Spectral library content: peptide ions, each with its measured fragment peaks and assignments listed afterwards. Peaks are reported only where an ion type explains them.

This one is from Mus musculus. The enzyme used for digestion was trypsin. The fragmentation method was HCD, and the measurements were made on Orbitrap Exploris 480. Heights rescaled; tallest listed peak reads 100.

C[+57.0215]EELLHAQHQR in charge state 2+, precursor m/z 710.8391
110.071 | 12 (immonium H)
133.043 | 12 (a1+)
175.119 | 18 (y1+)
262.085 | 17 (a2+)
290.080 | 33 (b2+)
303.177 | 11 (y2+)
388.699 | 23 (y6++)
401.112 | 5 (b3-H2O+)
419.122 | 78 (b3+)
440.236 | 17 (y3+)
445.242 | 6 (y7++)
501.783 | 8 (y8++)
504.212 | 7 (a4+)
532.206 | 27 (b4+)
566.302 | 10 (y9++)
568.294 | 23 (y4+)
622.307 | 7 (y5-NH3+)
639.331 | 65 (y5+)
645.291 | 6 (b5+)
701.834 | 7 (precursor-H2O++)
702.328 | 20 (precursor-NH3++)
759.364 | 9 (y6-NH3+)
776.389 | 100 (y6+)
782.349 | 10 (b6+)
853.388 | 6 (b7+)
889.474 | 47 (y7+)
1002.556 | 18 (y8+)
1131.601 | 18 (y9+)
How sure: 99%

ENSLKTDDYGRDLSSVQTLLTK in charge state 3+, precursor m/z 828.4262
129.102 | 100 (y1-H2O+)
130.086 | 27 (y1-NH3+)
136.076 | 58 (immonium Y)
147.113 | 52 (y1+)
226.083 | 22 (b2-H2O+)
244.093 | 30 (b2+)
248.160 | 58 (y2+)
313.114 | 36 (b3-H2O+)
331.124 | 30 (b3+)
361.245 | 26 (y3+)
790.934 | 37 (y14++)
822.429 | 44 (precursor-H2O+++)
841.388 | 22 (b15++)
890.926 | 19 (b16++)
954.953 | 20 (b17++)
996.465 | 29 (b18-H2O++)
1005.469 | 19 (b18++)
1020.535 | 37 (y18++)
How sure: 99%